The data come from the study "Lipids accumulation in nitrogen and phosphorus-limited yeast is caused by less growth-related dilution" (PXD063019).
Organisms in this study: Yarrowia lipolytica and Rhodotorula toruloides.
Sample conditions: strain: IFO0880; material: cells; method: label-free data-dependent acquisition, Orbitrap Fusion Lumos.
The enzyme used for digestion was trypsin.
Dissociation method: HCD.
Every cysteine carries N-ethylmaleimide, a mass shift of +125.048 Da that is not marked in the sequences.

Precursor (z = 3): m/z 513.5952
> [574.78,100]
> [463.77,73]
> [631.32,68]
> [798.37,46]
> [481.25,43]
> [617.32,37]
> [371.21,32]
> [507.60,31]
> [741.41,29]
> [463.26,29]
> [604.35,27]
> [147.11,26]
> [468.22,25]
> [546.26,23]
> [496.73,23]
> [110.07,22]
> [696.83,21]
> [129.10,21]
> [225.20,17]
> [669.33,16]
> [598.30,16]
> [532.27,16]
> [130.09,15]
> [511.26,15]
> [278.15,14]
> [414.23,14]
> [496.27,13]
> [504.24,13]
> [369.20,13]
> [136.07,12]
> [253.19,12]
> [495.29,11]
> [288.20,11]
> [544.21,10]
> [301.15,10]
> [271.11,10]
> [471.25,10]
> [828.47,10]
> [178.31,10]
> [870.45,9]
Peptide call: RN[Ammonia-loss]GSISAEHGVGIMK (confidence 70%)
Fragment annotation: immonium H (110.07) | y1-H2O (129.10) | y1-NH3 (130.09) | y1 (147.11) | y2 (278.15) | y7(2+) (371.21) | b9(2+) (468.22) | y9(2+) (471.25) | b10(2+) (496.73) | p-H2O(3+) (507.60) | b5 (511.26) | b11(2+) (546.26) | b12(2+) (574.78) | b6 (598.30) | y6 (604.35) | b13(2+) (631.32) | b7 (669.33) | b14(2+) (696.83) | y7 (741.41) | b8 (798.37) | y8 (870.45)